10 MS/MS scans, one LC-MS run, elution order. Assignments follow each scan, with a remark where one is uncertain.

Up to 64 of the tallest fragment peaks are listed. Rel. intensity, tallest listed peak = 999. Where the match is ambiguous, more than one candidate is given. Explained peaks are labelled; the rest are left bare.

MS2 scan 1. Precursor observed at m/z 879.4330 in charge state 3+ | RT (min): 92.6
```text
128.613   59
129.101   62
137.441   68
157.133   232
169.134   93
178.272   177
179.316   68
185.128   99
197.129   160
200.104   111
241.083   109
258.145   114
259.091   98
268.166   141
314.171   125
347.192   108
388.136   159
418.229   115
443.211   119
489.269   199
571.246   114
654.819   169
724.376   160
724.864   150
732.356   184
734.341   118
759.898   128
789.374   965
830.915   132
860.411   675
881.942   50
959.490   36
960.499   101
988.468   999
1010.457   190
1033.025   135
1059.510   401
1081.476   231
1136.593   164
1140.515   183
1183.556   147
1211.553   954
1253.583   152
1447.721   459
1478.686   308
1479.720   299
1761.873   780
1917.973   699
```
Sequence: unassigned
Measured neutral mass: 2635.277 Da

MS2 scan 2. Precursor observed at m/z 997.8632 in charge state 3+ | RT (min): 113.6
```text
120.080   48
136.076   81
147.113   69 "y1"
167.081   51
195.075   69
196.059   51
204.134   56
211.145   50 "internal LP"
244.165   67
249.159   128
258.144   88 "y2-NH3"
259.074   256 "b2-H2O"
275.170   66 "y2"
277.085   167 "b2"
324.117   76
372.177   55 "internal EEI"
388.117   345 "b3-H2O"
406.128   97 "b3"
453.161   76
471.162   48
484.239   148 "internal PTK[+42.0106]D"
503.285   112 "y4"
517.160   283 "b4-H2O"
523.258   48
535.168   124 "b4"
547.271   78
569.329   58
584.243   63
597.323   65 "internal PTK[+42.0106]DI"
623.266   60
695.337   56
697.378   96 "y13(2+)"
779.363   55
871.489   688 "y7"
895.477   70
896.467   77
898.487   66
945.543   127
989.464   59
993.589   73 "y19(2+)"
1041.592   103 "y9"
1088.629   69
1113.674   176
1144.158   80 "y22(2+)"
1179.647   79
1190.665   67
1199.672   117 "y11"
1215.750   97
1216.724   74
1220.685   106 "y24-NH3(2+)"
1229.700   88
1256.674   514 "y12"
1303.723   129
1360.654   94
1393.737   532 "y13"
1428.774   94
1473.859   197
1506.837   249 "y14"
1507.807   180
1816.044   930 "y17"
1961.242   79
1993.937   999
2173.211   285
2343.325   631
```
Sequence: EM[+15.9949]EEIGLSTGLPLVLHGGTGIPTK[+42.0106]DIQK (0.85); something unlisted (0.15)
Bond coverage: 15 of 27
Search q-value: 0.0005
Source protein: Fructose-bisphosphate aldolase (fba, P67477)
Measured neutral mass: 2990.568 Da
Residues whose order the peaks leave open: E1-M2, I5-G6, L7-T9, G10-L11, P12-V14, G18-T19, G20-I21, P22-K24, D25-I26

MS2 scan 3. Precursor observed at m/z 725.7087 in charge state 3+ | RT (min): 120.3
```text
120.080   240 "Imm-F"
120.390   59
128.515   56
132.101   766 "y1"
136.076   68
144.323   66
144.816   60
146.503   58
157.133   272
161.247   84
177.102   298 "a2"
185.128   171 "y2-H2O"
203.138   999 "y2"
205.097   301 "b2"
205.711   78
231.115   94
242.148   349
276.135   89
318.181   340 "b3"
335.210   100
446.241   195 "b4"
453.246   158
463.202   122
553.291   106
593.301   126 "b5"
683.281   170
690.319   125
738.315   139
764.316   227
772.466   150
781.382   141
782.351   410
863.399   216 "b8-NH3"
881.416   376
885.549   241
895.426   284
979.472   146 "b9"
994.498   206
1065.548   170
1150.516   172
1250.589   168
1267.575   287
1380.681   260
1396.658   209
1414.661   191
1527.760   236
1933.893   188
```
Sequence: GFIQFGTEVVNSQDHTVIAL (0.90)
Bond coverage: 7 of 19
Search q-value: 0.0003
Source protein: Probable malate:quinone oxidoreductase 2 (mqo2, P65424)
Measured neutral mass: 2174.104 Da
Residues whose order the peaks leave open: G1-F2, G6-V9, V10-I18

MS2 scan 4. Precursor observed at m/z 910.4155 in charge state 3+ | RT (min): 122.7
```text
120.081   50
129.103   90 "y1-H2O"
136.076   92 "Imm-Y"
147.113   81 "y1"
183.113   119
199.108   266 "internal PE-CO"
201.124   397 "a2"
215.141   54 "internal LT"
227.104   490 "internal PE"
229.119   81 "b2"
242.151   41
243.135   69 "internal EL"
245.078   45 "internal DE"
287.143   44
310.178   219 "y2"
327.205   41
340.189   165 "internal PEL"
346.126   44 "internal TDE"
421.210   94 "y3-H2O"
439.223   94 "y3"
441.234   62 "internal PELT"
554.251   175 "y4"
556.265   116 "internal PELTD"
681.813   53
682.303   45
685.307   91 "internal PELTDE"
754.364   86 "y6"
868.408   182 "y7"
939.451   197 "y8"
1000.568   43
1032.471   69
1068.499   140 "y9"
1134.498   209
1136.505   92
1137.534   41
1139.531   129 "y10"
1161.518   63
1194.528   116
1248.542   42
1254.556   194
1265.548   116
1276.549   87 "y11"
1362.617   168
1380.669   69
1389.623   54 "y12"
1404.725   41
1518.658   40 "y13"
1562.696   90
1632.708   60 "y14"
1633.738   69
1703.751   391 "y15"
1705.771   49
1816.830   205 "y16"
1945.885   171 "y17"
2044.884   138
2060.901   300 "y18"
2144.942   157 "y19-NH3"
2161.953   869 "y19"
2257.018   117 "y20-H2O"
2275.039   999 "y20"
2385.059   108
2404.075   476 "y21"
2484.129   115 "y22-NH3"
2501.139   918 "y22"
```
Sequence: EVPELTDEIANELDAEANTVDEYK and a sodium ion in place of a proton (+21.982 Da), position not fixed by the fragments (0.90)
Source protein: Trigger factor (tig, P66934)
Measured neutral mass: 2728.225 Da

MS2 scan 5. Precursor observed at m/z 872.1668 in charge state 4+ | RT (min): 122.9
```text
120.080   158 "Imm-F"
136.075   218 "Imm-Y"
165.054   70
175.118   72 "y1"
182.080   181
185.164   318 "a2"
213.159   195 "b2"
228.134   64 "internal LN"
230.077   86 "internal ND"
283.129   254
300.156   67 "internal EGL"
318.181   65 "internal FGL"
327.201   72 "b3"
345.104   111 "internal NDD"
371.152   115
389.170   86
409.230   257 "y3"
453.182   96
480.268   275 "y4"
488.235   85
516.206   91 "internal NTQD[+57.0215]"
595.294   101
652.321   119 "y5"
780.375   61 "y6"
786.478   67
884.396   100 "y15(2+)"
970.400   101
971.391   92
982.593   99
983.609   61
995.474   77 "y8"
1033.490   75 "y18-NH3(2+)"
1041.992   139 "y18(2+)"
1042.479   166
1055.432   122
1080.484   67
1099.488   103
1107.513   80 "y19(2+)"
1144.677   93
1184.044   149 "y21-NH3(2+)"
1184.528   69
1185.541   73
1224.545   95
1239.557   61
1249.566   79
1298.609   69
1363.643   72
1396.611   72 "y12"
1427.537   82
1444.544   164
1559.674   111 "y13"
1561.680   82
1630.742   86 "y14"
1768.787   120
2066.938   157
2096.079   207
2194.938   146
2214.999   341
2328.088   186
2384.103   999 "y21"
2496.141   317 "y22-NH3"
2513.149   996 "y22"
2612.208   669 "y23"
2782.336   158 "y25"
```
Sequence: VLNDDFGLVEGLMTTIHAYTGDQNTQD[+57.0215]APHR (0.70); something unlisted (0.30)
Measured neutral mass: 3484.638 Da

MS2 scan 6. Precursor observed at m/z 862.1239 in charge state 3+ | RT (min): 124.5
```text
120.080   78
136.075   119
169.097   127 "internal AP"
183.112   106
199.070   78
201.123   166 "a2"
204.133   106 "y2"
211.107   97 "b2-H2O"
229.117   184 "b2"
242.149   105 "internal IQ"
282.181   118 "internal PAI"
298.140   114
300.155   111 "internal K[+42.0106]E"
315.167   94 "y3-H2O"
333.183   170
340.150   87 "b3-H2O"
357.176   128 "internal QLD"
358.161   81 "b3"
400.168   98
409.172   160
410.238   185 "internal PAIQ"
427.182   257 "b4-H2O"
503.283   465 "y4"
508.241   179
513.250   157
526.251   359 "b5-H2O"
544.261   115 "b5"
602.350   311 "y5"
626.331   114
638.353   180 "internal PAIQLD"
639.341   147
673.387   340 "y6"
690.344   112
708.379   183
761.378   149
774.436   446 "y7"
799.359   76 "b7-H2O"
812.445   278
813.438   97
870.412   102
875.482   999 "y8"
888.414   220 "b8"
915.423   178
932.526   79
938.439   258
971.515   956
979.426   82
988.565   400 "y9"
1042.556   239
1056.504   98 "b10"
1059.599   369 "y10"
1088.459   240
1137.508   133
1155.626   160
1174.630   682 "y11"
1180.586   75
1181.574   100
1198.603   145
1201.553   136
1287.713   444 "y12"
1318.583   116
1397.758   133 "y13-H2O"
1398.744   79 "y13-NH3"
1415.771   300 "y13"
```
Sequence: EVESVIC[+57.0215]APAIQLDALTTAVK[+42.0106]EGK (0.90)
Bond coverage: 16 of 23
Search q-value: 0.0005
Measured neutral mass: 2583.350 Da
Residues whose order the peaks leave open: E1-V2, S4-V5, I6-A8, P9-A10, K21-E22, G23-K24

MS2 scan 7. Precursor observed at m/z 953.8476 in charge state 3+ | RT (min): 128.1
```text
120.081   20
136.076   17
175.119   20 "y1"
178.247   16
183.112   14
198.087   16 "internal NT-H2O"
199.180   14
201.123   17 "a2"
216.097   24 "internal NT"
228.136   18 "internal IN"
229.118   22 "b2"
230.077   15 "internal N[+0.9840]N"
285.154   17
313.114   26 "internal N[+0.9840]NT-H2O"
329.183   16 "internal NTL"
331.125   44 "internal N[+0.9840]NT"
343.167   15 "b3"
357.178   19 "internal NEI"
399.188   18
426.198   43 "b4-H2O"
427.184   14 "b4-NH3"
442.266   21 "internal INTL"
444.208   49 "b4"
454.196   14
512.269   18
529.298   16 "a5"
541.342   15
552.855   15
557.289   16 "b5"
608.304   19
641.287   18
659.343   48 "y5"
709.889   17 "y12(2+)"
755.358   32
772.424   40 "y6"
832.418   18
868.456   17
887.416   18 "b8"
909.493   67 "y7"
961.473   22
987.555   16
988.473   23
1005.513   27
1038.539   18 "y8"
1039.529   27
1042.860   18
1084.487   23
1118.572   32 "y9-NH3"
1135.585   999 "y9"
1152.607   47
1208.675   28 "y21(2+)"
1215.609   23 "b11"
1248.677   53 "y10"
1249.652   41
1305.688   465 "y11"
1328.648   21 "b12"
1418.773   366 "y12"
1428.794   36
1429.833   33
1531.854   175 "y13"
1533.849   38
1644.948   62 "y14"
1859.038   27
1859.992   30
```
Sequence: LN[+0.9840]NTLSNEINTLIIGIPEHLNQLER (0.80); LNN[+0.9840]TLSNEINTLIIGIPEHLNQLER (0.15)
Same sequence; the site is what is uncertain.
Measured neutral mass: 2858.521 Da

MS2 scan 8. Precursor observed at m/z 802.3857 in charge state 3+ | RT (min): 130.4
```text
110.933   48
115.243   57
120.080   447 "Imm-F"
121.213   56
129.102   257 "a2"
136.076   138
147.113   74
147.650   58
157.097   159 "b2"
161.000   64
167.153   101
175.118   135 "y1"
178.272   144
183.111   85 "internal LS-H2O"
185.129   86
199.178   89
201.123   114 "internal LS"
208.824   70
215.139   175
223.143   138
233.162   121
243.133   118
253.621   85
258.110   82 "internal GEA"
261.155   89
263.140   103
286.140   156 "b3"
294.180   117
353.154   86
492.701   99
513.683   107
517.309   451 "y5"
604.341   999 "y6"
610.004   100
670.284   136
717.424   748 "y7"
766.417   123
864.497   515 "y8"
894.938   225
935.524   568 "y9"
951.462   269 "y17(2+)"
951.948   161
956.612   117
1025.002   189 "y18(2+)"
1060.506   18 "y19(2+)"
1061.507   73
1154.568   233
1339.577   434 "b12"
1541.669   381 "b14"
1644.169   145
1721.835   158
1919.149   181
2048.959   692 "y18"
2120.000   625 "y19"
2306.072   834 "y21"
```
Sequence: VGEAFNVQLEDDMAFLSGVVSR with a sodium ion in place of a proton (+21.982 Da) (unlocalised) (0.90)
Source protein: Probable manganese-dependent inorganic pyrophosphatase (ppaC, P65752)
Measured neutral mass: 2404.135 Da

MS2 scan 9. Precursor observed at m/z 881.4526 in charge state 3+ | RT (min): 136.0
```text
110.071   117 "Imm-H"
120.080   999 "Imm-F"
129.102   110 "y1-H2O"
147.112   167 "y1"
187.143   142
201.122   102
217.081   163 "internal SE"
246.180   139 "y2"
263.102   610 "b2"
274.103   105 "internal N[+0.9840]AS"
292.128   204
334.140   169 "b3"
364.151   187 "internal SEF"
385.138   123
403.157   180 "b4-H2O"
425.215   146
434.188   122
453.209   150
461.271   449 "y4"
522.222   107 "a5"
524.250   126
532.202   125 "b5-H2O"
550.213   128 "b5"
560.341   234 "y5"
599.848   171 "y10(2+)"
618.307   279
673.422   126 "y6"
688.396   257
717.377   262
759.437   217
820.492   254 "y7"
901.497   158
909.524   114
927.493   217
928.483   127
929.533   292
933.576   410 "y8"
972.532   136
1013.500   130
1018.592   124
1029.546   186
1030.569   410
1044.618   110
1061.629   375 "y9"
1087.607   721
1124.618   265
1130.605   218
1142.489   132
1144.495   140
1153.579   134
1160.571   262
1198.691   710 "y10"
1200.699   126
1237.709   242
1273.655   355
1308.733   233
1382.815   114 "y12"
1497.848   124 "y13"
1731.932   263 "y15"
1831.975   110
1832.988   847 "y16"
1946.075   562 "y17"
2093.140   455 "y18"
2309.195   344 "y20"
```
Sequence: FN[+0.9840]ASEFLTSFDALHQLFIVSQVK (0.98)
Bond coverage: 17 of 22
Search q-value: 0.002
Measured neutral mass: 2641.336 Da
Residues whose order the peaks leave open: F1-N2, S4-E5, S9-F10, A12-L13, S20-Q21

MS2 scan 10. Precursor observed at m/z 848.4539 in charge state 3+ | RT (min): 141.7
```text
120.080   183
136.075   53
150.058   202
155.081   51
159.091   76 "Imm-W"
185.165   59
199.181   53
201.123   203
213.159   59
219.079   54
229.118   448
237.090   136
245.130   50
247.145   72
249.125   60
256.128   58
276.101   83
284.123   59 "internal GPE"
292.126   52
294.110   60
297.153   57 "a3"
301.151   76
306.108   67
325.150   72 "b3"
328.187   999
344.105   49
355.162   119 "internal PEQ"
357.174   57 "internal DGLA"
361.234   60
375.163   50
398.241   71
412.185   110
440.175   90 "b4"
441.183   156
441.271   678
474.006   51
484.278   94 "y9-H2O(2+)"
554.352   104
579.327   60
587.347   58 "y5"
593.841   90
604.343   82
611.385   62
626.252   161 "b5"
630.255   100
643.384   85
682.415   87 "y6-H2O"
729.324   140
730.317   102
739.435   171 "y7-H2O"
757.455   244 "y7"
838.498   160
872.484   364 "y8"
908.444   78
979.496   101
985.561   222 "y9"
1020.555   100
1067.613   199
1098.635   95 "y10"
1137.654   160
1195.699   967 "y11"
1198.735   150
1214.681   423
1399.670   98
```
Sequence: QN[-17.0265]VDWVVIGPEQPLIDGLADILR (0.20); Q[-17.0265]NVDWVVIGPEQPLIDGLADILR (0.10); QNVDWVVIGPEQ[-17.0265]PLIDGLADILR (0.05); something unlisted (0.65)
Same sequence; the site is what is uncertain.
Measured neutral mass: 2542.340 Da

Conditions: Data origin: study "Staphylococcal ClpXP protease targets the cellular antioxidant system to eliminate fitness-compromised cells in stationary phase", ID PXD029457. The sample originates from Staphylococcus aureus. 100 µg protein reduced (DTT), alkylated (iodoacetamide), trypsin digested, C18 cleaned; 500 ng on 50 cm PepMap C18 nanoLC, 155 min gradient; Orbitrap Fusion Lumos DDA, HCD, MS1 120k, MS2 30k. Cleavage enzyme: trypsin. For these measurements the instrument was Orbitrap Fusion Lumos.